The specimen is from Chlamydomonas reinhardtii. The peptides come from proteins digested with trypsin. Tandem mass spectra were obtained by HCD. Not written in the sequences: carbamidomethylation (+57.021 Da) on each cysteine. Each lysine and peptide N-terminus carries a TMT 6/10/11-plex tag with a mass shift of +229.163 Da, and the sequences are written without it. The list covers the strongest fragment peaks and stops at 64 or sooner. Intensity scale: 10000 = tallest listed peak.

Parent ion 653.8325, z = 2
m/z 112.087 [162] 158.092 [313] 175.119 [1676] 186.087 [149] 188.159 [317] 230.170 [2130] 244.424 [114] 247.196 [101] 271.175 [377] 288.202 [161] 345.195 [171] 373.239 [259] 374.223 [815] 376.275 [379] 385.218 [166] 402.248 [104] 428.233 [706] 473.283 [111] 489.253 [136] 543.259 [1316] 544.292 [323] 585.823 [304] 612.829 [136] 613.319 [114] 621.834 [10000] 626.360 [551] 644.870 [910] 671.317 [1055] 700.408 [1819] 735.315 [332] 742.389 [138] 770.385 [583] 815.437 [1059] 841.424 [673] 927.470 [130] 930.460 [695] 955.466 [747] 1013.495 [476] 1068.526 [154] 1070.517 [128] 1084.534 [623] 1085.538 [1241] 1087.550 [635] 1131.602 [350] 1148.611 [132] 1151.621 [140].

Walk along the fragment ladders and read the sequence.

From precursor m/z 653.8325 and charge 2+, the neutral mass comes to 1305.650 Da.

y-ion series, C-terminus onward, starting at 19.018 (water plus a proton):
y1 175.119: +156.101 = R
y2 288.202: +113.083 = L/I
y3 402.248: +114.046 = N
y4 473.283: +71.035 = A
y6 700.408: +227.125 = a gap that fits A + R, or L/I + N, or Q + V (order open)
y7 815.437: +115.029 = D
y8 930.460: +115.023 = D
The whole peptide (MH+) lies 376.20 above the last y ion, matching M(+15.99) with the terminal +229.16

That gives M(ox)DD[227.125]ANLR; these steps do not settle the rest. L is written for L/I.

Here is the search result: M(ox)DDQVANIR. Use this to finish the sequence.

Gap 227.125 -> QV (227.127)
Peptide mass: 1305.655 Da (calculated).

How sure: secure
Marked peaks:
ion	m/z
imm(R-NH3)	112.09
y_1-NH3+	158.09
y_1+	175.12
whole tag	230.17
y_2-NH3+	271.18
y_2+	288.20
y_3-NH3+	385.22
y_3+	402.25
b_2-CH4SO+	428.23
y_4+	473.28
b_3-CH4SO+	543.26
prec-CH4SO++	621.83
b_4-CH4SO+	671.32
y_6+	700.41
b_4+	735.32
b_5-CH4SO+	770.39
y_7+	815.44
b_6-CH4SO+	841.42
y_8+	930.46
b_7-CH4SO+	955.47